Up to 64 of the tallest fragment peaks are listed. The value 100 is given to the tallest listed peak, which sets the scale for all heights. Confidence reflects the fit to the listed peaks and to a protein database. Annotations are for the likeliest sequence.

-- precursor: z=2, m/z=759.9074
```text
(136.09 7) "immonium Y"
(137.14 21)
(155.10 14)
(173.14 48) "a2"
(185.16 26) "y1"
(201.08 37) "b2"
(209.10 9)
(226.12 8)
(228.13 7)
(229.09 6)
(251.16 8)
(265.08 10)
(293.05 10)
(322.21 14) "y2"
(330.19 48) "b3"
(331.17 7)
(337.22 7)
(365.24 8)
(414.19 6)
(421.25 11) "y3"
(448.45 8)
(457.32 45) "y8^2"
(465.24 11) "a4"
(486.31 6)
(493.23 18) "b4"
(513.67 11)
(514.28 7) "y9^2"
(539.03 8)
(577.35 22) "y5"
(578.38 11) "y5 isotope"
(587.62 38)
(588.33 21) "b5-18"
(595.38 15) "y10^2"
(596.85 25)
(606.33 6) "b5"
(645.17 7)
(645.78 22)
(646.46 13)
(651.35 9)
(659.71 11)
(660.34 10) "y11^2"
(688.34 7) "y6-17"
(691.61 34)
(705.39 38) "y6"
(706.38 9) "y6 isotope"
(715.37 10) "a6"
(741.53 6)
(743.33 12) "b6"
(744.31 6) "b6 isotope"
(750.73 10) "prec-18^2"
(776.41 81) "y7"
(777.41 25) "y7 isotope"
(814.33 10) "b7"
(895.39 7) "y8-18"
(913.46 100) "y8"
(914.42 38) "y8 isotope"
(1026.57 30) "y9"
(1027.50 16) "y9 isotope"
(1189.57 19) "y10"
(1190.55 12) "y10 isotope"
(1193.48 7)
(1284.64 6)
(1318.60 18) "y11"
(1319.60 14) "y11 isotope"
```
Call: TVEYLHAQGVVHR[+10.0083]
ID confidence: very strong, 99%
PTMs: a heavy SILAC label on R13 | Precursor mass error: +1.6 ppm | Protein's organism: Homo sapiens

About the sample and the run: Biological source: Homo sapiens. Note that the instrument was Orbitrap Fusion. The fragment scans are low resolution (about ±0.5 m/z).